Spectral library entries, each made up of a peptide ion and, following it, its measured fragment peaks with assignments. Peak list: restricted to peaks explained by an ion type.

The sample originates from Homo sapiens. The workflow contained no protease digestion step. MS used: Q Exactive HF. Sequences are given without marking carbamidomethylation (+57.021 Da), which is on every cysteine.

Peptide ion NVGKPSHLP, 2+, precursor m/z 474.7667
948.528 : 0.57 parent; 720.378 : 0.21 b7; 678.392 : 0.04 y6; 550.299 : 0.40 y5; 450.247 : 0.06 int KPSH
366.214 : 0.07 y3; 360.693 : 0.05 b7^2+; 322.151 : 0.14 int PSH; 304.141 : 0.08 int PSH-H2O; 271.141 : 0.10 b3
229.155 : 1.00 y2; 110.072 : 0.22 imm(H); 86.097 : 0.07 imm(L/I); 84.081 : 0.07 imm(K-NH3); 72.082 : 0.04 imm(V)
70.066 : 0.35 imm(P)
Estimated probability: 95%